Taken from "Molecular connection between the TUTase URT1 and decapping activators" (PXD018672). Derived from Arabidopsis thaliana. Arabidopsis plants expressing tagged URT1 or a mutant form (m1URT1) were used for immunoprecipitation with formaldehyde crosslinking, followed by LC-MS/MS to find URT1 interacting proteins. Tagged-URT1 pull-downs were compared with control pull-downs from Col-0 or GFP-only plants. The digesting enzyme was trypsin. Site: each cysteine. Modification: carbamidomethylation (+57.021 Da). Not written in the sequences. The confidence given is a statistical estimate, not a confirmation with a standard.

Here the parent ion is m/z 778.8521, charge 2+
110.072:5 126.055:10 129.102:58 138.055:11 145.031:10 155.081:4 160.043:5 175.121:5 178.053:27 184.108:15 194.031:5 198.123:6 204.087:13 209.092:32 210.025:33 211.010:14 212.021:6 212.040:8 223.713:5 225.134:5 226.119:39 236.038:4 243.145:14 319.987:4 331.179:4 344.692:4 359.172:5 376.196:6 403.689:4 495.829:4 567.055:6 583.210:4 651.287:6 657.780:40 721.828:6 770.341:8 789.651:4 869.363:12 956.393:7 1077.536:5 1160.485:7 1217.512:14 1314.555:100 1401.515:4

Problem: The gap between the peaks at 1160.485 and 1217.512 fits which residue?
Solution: A gap of 57.027 fits glycine (G), residue mass 57.021.

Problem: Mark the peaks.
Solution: 175.12 y1 | 376.20 y4 | 651.29 y7 | 869.36 y9 | 956.39 y10 | 1160.49 y12 | 1217.51 y13 | 1314.56 y14 | 657.78 y14(2+) | 721.83 y15(2+) | 243.15 b2 | 359.17 y4-NH3 | 225.13 b2-H2O | 226.12 b2-NH3 | 770.34 parent-NH3(2+) | 155.08 internal-PG

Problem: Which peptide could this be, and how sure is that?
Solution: NKPGGFSSMGSMGSGR
Probability correct: 99%

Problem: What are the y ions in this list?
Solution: y1, y4, y7, y9, y10, y12, y13, y14 and y15.

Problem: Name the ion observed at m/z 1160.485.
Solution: At m/z 1160.485: y12, corresponding to the last 12 residues (GFSSMGSMGSGR), charge 1+.

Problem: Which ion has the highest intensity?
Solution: m/z 1314.555: y14, the last 14 residues (PGGFSSMGSMGSGR), charge 1+.